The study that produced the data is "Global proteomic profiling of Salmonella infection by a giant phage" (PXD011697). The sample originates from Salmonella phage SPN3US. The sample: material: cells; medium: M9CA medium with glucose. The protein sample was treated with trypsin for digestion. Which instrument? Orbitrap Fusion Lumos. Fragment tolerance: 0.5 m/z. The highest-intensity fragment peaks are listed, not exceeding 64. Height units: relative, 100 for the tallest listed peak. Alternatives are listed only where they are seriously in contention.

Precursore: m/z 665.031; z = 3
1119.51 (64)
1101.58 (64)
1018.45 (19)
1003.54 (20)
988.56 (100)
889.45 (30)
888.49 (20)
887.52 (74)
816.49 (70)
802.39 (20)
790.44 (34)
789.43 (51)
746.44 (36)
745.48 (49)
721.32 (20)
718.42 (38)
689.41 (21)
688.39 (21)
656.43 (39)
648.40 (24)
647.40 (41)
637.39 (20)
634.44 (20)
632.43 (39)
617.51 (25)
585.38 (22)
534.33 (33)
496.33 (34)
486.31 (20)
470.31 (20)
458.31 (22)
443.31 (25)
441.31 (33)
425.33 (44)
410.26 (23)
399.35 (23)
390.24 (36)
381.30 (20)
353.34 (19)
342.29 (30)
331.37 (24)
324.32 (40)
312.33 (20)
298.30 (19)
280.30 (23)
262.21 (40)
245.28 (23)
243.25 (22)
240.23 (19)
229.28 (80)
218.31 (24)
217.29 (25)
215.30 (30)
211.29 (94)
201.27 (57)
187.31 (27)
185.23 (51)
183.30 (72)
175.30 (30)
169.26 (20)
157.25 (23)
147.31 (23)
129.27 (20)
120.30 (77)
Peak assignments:
- 175.30: y3(2+) +MAK
- 534.33: y4 +K(cam)
- 647.40: y5 +I
- 718.42: y6 +A
- 789.43: y7 +A
- 1003.54: y9 +TL
- 617.51: y11(2+) +TE
- 802.39: y15(2+)
- 262.21: b2 +FN
- 390.24: b3 +Q
- 486.31: b4-NH3
- 324.32: y5(2+) or b6(2+)
Candidate sequences:
1) FNQIGSLTETLAAIK(cam)MAK	0.90
Mods: carbamidomethylation on K15; Explained intensity: 17%; Cleavages seen: 9 of 17; Observed mass: 1992.071 Da